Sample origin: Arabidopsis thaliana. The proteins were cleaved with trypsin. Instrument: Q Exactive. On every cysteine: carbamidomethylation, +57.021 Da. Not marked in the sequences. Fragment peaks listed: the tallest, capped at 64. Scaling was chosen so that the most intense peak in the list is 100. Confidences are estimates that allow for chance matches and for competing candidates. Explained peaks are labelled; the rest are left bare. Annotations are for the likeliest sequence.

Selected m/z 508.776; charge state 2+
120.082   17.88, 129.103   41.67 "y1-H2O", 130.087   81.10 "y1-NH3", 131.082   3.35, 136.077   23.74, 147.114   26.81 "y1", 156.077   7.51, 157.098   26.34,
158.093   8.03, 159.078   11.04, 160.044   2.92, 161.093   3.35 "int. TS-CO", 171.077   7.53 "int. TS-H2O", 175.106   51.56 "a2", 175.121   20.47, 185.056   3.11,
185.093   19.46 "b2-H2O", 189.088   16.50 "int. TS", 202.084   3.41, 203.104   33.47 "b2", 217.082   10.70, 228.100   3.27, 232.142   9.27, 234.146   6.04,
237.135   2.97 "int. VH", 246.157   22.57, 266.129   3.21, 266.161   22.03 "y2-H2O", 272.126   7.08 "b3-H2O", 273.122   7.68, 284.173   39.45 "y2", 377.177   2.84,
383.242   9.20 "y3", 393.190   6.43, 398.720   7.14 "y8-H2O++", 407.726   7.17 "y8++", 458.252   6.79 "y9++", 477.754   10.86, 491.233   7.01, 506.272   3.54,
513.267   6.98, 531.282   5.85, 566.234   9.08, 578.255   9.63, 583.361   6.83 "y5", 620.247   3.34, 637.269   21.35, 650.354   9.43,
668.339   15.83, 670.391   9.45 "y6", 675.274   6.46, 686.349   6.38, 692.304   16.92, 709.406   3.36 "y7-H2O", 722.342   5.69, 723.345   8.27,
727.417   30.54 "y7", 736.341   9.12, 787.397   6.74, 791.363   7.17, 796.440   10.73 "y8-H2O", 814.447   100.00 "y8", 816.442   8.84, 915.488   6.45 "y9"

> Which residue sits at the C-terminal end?
Lysine, K.

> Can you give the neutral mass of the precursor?
The expression (m/z − 1.00728) × 2 evaluates to 1015.537 Da.

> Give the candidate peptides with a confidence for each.
TTSGSSLVHK [0.99]